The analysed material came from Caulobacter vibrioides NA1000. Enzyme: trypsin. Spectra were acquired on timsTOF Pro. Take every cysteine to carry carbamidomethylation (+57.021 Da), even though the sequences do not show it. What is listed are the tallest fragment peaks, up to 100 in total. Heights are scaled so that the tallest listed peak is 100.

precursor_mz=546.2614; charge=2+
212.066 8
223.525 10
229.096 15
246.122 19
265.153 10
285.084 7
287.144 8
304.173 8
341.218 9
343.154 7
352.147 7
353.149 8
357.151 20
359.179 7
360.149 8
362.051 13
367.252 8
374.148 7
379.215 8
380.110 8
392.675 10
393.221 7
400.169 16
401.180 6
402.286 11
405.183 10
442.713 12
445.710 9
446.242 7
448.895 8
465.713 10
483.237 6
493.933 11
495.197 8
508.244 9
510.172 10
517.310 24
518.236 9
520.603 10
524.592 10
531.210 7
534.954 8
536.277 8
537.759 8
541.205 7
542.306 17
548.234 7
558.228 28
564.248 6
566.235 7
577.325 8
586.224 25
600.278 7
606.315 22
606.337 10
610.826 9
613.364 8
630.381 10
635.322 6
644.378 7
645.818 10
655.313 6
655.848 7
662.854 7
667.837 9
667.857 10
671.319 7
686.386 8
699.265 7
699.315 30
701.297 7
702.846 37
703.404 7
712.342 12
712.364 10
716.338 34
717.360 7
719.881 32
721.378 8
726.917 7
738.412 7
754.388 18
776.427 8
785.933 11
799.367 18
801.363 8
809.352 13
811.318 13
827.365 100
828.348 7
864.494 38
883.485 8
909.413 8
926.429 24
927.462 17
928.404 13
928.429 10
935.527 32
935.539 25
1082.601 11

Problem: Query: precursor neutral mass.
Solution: Using (m/z − 1.00728) × 2, the mass is 1090.508 Da.

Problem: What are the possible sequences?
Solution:
* DGFEHLQVF	fairly confident, 95%

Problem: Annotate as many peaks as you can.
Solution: y2 at 265.153 | b7-H2O++ at 405.183 | a5 at 558.228 | b5 at 586.224 | b6 at 699.315 | y6-H2O at 754.388 | a7 at 799.367 | b7-H2O at 809.352 | b7 at 827.365 | b8-NH3 at 909.413 | b8 at 926.429